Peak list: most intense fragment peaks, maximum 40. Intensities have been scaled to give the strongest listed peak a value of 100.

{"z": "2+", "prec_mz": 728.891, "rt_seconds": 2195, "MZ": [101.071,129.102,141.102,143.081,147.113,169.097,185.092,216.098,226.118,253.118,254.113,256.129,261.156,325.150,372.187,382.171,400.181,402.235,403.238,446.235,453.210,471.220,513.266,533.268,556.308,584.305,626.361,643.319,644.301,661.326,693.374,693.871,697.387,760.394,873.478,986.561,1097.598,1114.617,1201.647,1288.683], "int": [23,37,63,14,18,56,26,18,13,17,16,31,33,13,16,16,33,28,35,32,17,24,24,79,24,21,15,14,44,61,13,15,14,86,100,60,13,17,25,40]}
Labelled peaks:
147.113  y1+
261.156  y2+
446.235  y4+
533.268  y5+
661.326  y6+
760.394  y7+
873.478  y8+
986.561  y9+
1114.617  y10+
1201.647  y11+
1288.683  y12+
693.374  y13++
169.097  b2+
256.129  b3+
471.220  b5+
584.305  b6+
697.387  b7+
129.102  y1-H2O+
372.187  y3-NH3+
643.319  y6-H2O+
644.301  y6-NH3+
1097.598  y10-NH3+
325.150  b4-H2O+
453.210  b5-H2O+
141.102  a2+
556.308  a6+
185.092  int PS
216.098  int SQ
400.181  int PSSQ
513.266  int PSSQL
101.071  imm. Q
693.871  y13++ M+1
Ranking:
1) APSSQLLVQSGQNK (99%)
Intensity explained: 88%
Bond coverage: 12 of 13
Protein: Probable RNA-binding protein CG14230 (CG14230, Q9VWD4)
Location: 109-122
Precursor neutral mass: 1455.767 Da

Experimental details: The sample was sourced from Drosophila melanogaster. Digestion was done with trypsin. Run on Q Exactive, fragmented with HCD.